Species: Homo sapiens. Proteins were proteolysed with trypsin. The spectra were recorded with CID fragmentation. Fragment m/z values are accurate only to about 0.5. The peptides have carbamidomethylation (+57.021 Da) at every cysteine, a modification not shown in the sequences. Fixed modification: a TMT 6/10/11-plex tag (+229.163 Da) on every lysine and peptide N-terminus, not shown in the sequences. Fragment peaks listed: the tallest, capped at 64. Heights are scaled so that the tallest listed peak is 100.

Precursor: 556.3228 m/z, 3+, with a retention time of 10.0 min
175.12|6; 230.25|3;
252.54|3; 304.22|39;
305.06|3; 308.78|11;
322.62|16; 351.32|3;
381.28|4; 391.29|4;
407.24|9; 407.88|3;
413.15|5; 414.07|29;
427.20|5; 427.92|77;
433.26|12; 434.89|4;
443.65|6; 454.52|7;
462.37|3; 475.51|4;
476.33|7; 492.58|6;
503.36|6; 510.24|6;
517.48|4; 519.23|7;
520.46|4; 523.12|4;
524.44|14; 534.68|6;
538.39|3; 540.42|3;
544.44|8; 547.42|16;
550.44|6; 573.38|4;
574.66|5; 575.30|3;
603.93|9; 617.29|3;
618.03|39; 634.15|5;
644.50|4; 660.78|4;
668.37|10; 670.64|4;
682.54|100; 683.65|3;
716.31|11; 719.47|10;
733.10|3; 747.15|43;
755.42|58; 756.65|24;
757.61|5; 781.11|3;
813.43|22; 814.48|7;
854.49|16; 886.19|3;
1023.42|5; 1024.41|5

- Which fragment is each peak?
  {"y1 +R": 175.12, "y2 +E": 304.22, "y3 +E": 433.26, "y6 +PGE": 716.31, "y7 +P": 813.43, "y7²⁺": 407.24, "b2 +GK": 644.50, "b2²⁺": 322.62, "b4 +PL": 854.49, "b4²⁺": 427.92, "b5²⁺ +P": 476.33, "b8²⁺ +PGE": 618.03, "b9²⁺ +E": 682.54, "b10²⁺ +E": 747.15, "y7 isotope": 814.48}

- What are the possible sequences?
  GKPLPPGEEER 99%

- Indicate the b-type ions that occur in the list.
  b2, b4, b5, b8, b9 and b10.

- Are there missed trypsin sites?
  There are none.